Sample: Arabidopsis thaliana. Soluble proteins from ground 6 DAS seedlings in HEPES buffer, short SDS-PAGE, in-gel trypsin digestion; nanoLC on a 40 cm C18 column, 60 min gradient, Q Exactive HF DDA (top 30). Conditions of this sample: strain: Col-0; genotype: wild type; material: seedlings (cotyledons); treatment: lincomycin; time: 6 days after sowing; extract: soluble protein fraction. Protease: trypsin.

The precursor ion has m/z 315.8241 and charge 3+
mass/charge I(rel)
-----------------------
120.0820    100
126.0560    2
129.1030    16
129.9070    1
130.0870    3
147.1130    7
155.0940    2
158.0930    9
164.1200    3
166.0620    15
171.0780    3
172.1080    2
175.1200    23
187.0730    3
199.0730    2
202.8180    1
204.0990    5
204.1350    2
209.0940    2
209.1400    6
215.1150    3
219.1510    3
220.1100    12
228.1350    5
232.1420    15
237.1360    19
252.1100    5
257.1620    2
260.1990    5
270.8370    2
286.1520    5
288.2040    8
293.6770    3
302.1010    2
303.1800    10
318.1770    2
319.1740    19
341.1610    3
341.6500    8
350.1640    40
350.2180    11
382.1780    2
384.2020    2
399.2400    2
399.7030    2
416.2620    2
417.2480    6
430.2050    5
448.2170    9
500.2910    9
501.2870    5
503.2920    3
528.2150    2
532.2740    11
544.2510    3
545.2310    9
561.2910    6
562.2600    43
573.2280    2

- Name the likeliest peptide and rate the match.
  FVHNESGR (confidence 99%)

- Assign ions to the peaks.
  {"175.1200": "y1 +R", "232.1420": "y2 +G", "319.1740": "y3 +S", "448.2170": "y4 +E", "562.2600": "y5 +N", "350.1640": "y6 2+ +H", "399.7030": "y7 2+ +V", "384.2020": "b3 +FVH", "158.0930": "y1-NH3", "215.1150": "y2-NH3", "430.2050": "y4-H2O", "544.2510": "y5-H2O", "545.2310": "y5-NH3", "341.1610": "y6-H2O 2+", "341.6500": "y6-NH3 2+", "219.1510": "a2", "209.1400": "internal VH-CO", "237.1360": "internal VH", "252.1100": "internal HN", "120.0820": "imm F"}

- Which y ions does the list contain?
  y1, y2, y3, y4, y5, y6 and y7.